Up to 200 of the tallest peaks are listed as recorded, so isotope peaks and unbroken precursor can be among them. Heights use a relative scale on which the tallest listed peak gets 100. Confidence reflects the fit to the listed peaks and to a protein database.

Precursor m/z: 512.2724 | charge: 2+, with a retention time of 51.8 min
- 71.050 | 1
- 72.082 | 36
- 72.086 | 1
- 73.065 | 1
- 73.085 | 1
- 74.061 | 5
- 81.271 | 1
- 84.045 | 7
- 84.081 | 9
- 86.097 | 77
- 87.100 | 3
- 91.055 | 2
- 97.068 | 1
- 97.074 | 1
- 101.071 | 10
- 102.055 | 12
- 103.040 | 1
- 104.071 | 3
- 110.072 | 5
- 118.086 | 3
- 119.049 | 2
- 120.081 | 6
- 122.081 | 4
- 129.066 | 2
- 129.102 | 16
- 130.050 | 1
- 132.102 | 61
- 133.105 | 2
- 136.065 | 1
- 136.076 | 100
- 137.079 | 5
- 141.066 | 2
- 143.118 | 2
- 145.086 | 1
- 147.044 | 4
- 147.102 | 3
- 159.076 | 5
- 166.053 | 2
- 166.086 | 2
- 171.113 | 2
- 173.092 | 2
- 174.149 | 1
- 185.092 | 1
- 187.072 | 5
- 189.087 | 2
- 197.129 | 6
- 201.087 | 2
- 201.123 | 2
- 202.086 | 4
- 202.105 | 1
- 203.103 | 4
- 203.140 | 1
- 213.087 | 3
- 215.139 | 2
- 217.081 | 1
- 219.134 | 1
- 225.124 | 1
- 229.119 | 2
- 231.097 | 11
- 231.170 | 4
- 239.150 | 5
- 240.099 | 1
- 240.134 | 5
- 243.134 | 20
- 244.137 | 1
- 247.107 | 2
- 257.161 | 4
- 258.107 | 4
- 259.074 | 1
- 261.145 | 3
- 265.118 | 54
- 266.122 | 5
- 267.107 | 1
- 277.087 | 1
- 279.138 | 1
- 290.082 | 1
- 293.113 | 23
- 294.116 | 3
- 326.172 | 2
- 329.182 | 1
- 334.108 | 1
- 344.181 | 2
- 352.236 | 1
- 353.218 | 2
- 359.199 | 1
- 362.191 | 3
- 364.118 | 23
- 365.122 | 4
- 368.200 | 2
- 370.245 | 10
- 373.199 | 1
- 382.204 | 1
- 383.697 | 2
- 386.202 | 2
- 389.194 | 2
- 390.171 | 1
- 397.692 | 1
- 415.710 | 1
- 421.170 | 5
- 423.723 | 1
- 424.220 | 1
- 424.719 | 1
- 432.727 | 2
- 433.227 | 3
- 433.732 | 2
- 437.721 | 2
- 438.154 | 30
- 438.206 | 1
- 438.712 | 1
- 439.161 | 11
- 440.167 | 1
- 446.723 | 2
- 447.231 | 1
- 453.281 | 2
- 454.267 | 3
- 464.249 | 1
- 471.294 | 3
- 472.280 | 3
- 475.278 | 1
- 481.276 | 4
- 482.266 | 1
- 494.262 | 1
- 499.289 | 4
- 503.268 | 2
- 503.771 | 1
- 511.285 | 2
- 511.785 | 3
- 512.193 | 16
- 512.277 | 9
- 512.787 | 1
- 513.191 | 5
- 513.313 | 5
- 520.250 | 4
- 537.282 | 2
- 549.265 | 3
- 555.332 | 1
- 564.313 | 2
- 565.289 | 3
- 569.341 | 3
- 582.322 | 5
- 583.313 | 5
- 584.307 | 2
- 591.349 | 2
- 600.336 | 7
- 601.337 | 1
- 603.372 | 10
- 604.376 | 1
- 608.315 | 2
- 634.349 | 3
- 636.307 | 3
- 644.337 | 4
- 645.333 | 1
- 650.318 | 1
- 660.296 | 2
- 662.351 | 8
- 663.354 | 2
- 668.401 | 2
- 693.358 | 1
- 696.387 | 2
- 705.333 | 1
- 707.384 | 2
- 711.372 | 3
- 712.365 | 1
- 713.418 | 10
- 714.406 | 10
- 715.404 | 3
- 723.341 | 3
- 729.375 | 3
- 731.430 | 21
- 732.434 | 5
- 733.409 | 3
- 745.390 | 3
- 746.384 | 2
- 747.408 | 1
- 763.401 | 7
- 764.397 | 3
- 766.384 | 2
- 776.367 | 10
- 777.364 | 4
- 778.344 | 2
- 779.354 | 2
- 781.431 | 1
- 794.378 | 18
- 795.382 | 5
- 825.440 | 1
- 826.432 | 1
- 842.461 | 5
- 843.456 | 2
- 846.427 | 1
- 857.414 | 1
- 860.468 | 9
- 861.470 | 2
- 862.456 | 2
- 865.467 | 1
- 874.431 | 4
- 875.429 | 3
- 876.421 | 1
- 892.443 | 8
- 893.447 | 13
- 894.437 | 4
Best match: YEQKITEL - 99%
Modifications: none | Elemental formula: C46H74N10O16 | Precursor mass error: +1.8 ppm | Backbone bonds with an ion: 7 of 7 | Protein: TNFAIP3-interacting protein 1 (TNIP1, Q15025) | Position in protein: 331-338 | Organism: Homo sapiens | Residues the ladder does not order: none
Annotated peaks: 74.061 imm T, 84.045 imm E-H2O, 84.081 imm K-NH3, 86.097 imm L/I, 87.100 imm L/I M+1, 101.071 imm Q, 102.055 imm E, 132.102 y1, 133.105 y1 M+1, 136.076 imm Y, 137.079 imm Y M+1, 197.129 internal IT-H2O, 203.103 internal TE-CO, 213.087 internal TE-H2O, 215.139 internal IT, 231.097 internal TE, 240.099 internal EQ-H2O, 243.134 y2-H2O, 244.137 y2-H2O M+1, 257.161 internal QK, 258.107 internal EQ, 261.145 y2, 265.118 a2, 266.122 a2 M+1, 293.113 b2, 294.116 b2 M+1, 344.181 y3-H2O, 362.191 y3, 370.245 internal QKI, 373.199 b6-H2O²⁺, 382.204 b6²⁺, 386.202 internal EQK, 421.170 b3, 437.721 b7-H2O²⁺, 438.206 b7-NH3²⁺, 438.712 b7-NH3²⁺ M+1, 446.723 b7²⁺, 471.294 internal QKIT, 475.278 y4, 499.289 internal EQKI, 503.268 prec-H2O²⁺, 503.771 prec-H2O²⁺ M+1, 549.265 b4, 603.372 y5, 604.376 y5 M+1, 644.337 b5-H2O, 662.351 b5, 663.354 b5 M+1, 713.418 y6-H2O, 714.406 y6-NH3, 715.404 y6-NH3 M+1, 731.430 y6, 732.434 y6 M+1, 745.390 b6-H2O, 763.401 b6, 842.461 y7-H2O, 860.468 y7, 861.470 y7 M+1, 874.431 b7-H2O, 875.429 b7-H2O M+1, 892.443 b7

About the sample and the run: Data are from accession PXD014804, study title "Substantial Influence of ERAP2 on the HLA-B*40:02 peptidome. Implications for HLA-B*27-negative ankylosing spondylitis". Species sampled: Homo sapiens. Conditions of this sample: strain: HMy2.C1R transfected with HLA-B*40:02; material: B lymphoblastoid cells; extract: HLA class I-bound peptides (W6/32 immunoaffinity, acid elution). The peptides under study were measured in the absence of a protease digestion step. The fragmentation method was HCD, and the measurements were made on Q Exactive.